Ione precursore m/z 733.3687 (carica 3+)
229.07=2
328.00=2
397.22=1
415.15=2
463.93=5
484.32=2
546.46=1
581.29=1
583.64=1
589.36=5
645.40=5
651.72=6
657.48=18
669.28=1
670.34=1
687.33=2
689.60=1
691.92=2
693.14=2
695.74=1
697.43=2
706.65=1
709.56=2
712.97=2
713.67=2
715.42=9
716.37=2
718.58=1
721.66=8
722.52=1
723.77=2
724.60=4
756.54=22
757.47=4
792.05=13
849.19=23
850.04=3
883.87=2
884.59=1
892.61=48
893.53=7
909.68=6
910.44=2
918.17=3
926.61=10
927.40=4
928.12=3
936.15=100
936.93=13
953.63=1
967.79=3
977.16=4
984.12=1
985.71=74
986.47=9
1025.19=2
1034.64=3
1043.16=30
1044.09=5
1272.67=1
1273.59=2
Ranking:
#1 IDVSSNASQAEAVPPQKAEEK, 0.99
PTMs: none
Error: -0.9 ppm
Cleavages seen: 8 of 20
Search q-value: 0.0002
Measured neutral mass: 2197.084 Da
Residues whose order the peaks leave open: S8-V13, P14-K21
Fragment matches: 926.61 [y8], 463.93 [y8^2+], 756.54 [y14^2+], 792.05 [y15^2+], 849.19 [y16^2+], 892.61 [y17^2+], 936.15 [y18^2+], 985.71 [y19^2+], 657.48 [y19^3+], 1043.16 [y20^2+], 229.07 [b2], 328.00 [b3], 687.33 [b7], 715.42 [y6-17], 716.37 [y6-17 13C]

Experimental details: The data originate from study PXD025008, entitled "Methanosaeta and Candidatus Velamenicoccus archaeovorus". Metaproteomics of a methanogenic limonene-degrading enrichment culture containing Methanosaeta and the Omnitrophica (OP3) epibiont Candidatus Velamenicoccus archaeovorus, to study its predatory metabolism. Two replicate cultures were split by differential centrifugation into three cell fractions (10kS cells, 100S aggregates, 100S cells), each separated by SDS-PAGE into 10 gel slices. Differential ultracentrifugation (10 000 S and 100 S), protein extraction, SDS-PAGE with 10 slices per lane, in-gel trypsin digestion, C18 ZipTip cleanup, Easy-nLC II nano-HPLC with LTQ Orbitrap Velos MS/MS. Conditions of this sample: run type: fraction series; organism: Methanosaeta and Candidatus Velamenicoccus archaeovorus (enrichment culture); material: cells; medium: methanogenic medium with limonene as carbon source; extract: 10 000 S pellet (10kS cells); fraction: gel slice 02. Cleaved with trypsin. Instrument used: LTQ Orbitrap Velos. Fragmentation used: CID. Expect fragment mass errors of up to 0.5 m/z.